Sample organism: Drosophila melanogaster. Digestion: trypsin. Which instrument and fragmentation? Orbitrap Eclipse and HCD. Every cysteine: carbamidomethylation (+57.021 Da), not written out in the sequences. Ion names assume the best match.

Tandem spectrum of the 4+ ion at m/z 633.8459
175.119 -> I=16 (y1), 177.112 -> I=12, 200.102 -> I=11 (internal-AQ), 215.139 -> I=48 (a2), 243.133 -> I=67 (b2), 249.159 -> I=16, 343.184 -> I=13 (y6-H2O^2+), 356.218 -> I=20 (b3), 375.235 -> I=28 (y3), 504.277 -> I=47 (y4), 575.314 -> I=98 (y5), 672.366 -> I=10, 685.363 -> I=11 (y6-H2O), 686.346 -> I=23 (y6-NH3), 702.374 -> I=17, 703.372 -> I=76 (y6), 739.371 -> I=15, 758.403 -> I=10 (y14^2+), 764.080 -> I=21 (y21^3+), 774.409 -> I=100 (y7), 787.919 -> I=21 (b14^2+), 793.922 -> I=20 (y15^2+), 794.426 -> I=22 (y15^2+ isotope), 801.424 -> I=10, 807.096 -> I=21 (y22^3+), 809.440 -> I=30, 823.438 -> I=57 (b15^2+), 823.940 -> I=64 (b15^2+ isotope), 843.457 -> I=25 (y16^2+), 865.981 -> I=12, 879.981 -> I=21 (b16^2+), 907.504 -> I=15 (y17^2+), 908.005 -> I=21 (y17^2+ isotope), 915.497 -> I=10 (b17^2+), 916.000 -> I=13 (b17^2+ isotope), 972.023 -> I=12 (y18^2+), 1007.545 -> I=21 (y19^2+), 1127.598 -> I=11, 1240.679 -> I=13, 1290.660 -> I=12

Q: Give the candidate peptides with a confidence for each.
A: IELYAEKVAARGLCAIAQAESLR
Confidence: 99%

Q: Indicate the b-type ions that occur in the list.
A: b2, b3, b14, b15, b16 and b17.

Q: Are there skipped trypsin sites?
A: The peptide has 2, after K7 and R11.

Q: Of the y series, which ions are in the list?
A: y1, y3, y4, y5, y6, y7, y14, y15, y16, y17, y18, y19, y21 and y22.

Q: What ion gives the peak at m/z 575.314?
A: Peak m/z 575.314 -> y5: the last 5 residues (AESLR), charge 1+.